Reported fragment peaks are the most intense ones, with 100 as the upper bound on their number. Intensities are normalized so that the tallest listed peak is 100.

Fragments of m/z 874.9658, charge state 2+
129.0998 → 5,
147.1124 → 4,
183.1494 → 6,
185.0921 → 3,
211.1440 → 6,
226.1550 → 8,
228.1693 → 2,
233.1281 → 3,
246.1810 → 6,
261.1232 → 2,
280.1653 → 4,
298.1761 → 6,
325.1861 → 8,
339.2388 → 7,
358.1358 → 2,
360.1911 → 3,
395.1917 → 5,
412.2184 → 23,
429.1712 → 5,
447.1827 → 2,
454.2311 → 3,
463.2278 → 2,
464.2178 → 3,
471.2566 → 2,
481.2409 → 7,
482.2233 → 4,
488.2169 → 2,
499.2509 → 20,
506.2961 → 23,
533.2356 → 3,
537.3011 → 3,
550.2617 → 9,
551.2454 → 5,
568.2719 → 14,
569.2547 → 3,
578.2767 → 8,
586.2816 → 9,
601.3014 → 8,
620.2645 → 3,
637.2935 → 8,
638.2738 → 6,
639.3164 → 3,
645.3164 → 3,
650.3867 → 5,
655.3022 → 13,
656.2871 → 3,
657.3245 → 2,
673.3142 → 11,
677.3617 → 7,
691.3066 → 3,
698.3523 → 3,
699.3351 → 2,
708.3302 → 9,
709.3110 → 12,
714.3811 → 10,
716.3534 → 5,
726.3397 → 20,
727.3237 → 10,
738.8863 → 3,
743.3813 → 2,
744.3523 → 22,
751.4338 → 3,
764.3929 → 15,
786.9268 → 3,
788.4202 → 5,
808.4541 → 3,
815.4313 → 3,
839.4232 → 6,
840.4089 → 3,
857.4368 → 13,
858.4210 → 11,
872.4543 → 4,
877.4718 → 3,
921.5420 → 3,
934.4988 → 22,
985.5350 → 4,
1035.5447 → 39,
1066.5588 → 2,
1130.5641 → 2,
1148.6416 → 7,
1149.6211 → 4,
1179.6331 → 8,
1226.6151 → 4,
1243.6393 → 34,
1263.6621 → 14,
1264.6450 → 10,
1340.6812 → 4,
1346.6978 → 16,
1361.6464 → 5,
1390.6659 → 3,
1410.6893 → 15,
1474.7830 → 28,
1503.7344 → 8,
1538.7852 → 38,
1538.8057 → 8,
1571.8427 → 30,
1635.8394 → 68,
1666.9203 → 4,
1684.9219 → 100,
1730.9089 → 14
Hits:
* LPKM[Oxidation]DITGLSGNPYVK (prob. 0.99)
Modified residues: oxidation on M4
Calculated monoisotopic mass: 1747.9179 Da
Share of listed intensity explained: 46%
Bonds covered: 14 of 15
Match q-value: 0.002
Peak labels: {"y15": 1635.84, "y10": 1035.54, "y14": 1538.79, "b12": 1243.64, "y15-CH4SO": 1571.84, "y14-CH4SO": 1474.78, "y4": 506.30, "y9": 934.50, "y13-CH4SO": 1346.70, "y7": 764.39, "y13": 1410.69, "y12": 1263.66, "b6": 714.38, "b12-CH4SO": 1179.63, "b5": 601.30, "b3": 339.24, "y6": 677.36, "a2": 183.15, "b2": 211.14, "y2": 246.18, "b6-CH4SO": 650.39, "b12-NH3": 1226.62, "b9": 985.54, "b8": 872.45, "b13": 1340.68, "y1": 147.11, "b5-CH4SO": 537.30, "y8": 877.47, "internal PYV": 360.19, "b7-CH4SO": 751.43, "b8-CH4SO": 808.45, "b7": 815.43, "b9-CH4SO": 921.54, "internal PKM[Oxidation]D": 488.22, "y2-H2O": 228.17}

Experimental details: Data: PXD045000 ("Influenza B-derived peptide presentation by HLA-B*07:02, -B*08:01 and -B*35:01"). The biological material was derived from Homo sapiens. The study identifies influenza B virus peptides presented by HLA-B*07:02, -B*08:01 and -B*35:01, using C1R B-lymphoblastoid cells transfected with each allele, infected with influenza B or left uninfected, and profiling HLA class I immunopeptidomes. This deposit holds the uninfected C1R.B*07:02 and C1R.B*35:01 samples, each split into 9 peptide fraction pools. Recorded for this sample: strain: C1R.B*07:02; material: B-lymphoblastoid cells; genotype: transfected with HLA-B*07:02; treatment: uninfected; extract: HLA class I peptides immunopurified with W6/32 antibody; fraction: pool 2. Undigested sample; no protease applied. Data were collected on Q Exactive.